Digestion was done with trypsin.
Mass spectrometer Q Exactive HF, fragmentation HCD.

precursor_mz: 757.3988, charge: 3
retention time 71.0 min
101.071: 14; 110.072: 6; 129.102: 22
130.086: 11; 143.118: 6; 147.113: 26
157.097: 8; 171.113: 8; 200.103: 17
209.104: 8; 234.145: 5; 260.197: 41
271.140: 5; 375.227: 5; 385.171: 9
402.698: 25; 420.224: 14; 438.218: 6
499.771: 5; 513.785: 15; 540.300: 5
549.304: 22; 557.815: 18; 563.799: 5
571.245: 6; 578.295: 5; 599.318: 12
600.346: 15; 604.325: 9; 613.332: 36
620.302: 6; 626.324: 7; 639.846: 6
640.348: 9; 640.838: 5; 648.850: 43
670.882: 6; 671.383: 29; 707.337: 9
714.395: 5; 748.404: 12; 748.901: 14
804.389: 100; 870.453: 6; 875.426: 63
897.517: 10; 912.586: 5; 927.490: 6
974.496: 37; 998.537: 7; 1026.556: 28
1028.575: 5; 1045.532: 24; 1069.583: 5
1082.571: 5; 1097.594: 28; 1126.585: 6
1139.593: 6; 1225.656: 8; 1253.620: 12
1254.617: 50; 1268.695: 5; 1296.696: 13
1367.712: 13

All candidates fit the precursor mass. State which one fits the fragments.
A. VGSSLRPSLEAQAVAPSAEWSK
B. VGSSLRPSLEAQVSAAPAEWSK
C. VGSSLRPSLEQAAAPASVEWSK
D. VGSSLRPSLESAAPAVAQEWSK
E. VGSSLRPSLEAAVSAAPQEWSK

Choice A (VGSSLRPSLEAQAVAPSAEWSK).

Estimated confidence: 99%
Fragment annotation: Q immonium 101.071, a2 129.102, y1-NH3 130.086, int(AV-CO) 143.118, y1 147.113, b2 157.097, int(AV) 171.113, int(AQ) 200.103, y2 234.145, int(AQA) 271.140, int(PSAE) 385.171, y7++ 402.698, y3 420.224, y8++ 438.218, b10++ 513.785, b11-H2O++ 540.300, b11++ 549.304, y11-H2O++ 578.295, b6 600.346, b12-H2O++ 604.325, b12++ 613.332, y5 620.302, b13-H2O++ 639.846, b13-H2O++ 13C 640.348, b13++ 648.850, y6 707.337, y7 804.389, y8 875.426, b9 897.517, y9 974.496, b10 1026.556, y10 1045.532, b11 1097.594, b12 1225.656, a13 1268.695, b13 1296.696